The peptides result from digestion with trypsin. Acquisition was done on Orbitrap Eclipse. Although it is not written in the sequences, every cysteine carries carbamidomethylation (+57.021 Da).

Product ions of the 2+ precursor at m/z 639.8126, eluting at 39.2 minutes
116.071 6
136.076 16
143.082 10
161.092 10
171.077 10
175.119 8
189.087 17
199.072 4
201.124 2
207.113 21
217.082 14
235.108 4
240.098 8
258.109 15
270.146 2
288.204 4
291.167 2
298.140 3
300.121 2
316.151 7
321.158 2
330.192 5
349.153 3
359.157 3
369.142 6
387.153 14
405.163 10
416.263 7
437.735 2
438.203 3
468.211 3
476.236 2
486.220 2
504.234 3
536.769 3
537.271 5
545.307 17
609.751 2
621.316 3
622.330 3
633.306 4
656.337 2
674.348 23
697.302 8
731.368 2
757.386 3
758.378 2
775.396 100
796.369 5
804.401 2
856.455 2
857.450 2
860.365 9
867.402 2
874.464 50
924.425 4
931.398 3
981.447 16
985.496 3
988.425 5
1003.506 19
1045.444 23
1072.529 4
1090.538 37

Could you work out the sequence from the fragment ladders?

Precursor record: m/z 639.8126 | charge 2+ | neutral mass 1277.611 Da.

We read the y series from the C-terminus, starting from water plus a proton (19.018):
y1 175.119: +156.101 = R
y2 288.204: +113.085 = L/I
y3 416.263: +128.059 = Q
y4 545.307: +129.044 = E
y5 674.348: +129.041 = E
y6 775.396: +101.048 = T
y7 874.464: +99.068 = V
y8 1003.506: +129.042 = E
y9 1090.538: +87.032 = S
Delta mass, final y ion to intact peptide (MH+): 188.08 = possibly G + M, or S + T

Series: b; read from: N-terminus; start: a proton (1.007):
b2 189.087: +188.080 = possibly G + M, or S + T
b4 405.163: +216.076 = possibly D + T, or E + S
b5 504.234: +99.071 = V

Combined: (188.080 Da)SEVTEEQLR. These steps give only the mass of each gap. I and L are not distinguished.

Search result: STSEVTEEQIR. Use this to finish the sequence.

188.080 = ST (calculated 188.080)
Total: 1277.610 Da calculated, 1277.611 Da from the precursor.

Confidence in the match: 0.99
Fragment annotation: 161.092 (a_2), 171.077 (b_2-H2O), 175.119 (y_1), 189.087 (b_2), 199.072 (internal SE-H2O), 201.124 (internal VT), 217.082 (internal SE), 258.109 (b_3-H2O), 288.204 (y_2), 298.140 (internal SEV-H2O), 316.151 (internal SEV), 387.153 (b_4-H2O), 405.163 (b_4), 416.263 (y_3), 437.735 (y_7(2+)), 476.236 (a_5), 486.220 (b_5-H2O), 504.234 (b_5), 536.769 (y_9-H2O(2+)), 545.307 (y_4), 656.337 (y_5-H2O), 674.348 (y_5), 757.386 (y_6-H2O), 775.396 (y_6), 856.455 (y_7-H2O), 874.464 (y_7), 985.496 (y_8-H2O), 1003.506 (y_8), 1072.529 (y_9-H2O), 1090.538 (y_9)
Probably co-isolated: AYGGAYCVM(+15.99)GSK [z=2] - 235.108 (b_2), 291.167 (y_3), 349.153 (b_4), 438.203 (y_4), 537.271 (y_5), 697.302 (y_6), 860.365 (y_7), 931.398 (y_8), 988.425 (y_9), 1045.444 (y_10)